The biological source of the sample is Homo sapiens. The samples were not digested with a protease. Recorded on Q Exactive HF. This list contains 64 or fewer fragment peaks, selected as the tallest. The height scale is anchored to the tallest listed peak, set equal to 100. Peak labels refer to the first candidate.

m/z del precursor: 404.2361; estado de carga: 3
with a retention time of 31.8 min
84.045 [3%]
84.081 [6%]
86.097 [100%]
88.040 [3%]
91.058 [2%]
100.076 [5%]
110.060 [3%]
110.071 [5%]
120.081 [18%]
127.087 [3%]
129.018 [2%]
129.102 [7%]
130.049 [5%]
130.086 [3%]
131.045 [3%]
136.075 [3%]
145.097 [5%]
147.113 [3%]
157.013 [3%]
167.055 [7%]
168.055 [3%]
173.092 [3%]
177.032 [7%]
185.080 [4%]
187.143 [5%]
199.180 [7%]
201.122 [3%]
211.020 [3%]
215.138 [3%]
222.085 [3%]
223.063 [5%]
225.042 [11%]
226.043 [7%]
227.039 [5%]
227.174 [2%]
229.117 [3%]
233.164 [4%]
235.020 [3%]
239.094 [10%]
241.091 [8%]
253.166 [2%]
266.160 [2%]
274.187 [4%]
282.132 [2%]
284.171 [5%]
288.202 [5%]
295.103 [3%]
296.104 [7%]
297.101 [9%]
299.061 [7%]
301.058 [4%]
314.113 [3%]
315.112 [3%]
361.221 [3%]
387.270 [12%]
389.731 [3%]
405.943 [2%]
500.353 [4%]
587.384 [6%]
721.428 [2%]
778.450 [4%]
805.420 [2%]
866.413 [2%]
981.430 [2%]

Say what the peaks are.
  147.11 y1 +K
  284.17 y2 +H
  721.43 y6
  361.22 y6^2
  778.45 y7 +G
  389.73 y7^2
  173.09 b2 +AT
  129.10 y1-H2O
  130.09 y1-NH3
  266.16 y2-H2O
  145.10 a2
  84.08 imm. K-NH3
  86.10 imm. L/I
  110.07 imm. H
  120.08 imm. F

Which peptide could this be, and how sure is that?
ATIFGPNLLHK
Match confidence: 0.98
Alternatives: nothing close

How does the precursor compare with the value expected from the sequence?
A theoretical m/z of 404.2363 puts the error at -0.4 ppm.